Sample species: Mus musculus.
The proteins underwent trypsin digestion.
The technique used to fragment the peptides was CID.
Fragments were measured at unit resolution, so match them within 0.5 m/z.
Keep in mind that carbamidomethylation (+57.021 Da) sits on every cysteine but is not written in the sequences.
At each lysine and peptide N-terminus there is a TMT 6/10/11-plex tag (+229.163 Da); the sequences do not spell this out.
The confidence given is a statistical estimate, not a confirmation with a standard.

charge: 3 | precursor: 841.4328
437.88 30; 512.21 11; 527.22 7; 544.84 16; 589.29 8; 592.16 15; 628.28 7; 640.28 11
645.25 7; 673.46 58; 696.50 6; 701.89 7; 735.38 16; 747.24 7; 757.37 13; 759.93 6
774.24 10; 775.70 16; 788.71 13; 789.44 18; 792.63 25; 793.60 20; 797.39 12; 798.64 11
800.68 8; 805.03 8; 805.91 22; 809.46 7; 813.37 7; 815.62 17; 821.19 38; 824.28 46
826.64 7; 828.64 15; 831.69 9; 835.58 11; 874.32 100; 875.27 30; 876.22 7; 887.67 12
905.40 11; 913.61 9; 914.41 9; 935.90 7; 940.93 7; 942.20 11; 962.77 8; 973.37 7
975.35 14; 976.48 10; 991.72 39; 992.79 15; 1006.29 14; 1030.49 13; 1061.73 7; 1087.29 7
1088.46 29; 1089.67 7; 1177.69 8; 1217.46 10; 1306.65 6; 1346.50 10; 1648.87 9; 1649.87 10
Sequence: LALTEW[+31.9898]LQEFGVPHQYSSR
Assignment confidence: 85%
Mods: dioxidation on W6 | Chemical formula: C112[13C]4H173N28[15N]O34 | Calculated mass: 2521.2804 Da | Bonds covered: 13 of 18 | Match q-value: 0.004 | Protein match: Protein O-GlcNAcase (Oga, Q9EQQ9) | Observed mass: 2521.277 Da | Order not fixed by the main ion series: L1-L3, P13-H14, S17-R19
Labelled peaks: {"y4": 512.21, "y5": 640.28, "y7": 874.32, "y7++": 437.88, "y8": 973.37, "y9": 1030.49, "y10": 1177.69, "y11": 1306.65, "y13++": 774.24, "b3": 527.22, "b4": 628.28, "b5": 757.37, "b6": 975.35, "b7": 1088.46, "b7++": 544.84, "b9++": 673.46, "b11++": 775.70, "b12": 1648.87, "b14++": 942.20, "b15++": 1006.29, "b16++": 1087.29, "y10++ or y14+++": 589.29, "precursor-H2O+++": 835.58, "y7 iso1": 875.27, "b6 iso1": 976.48, "b12 iso1": 1649.87}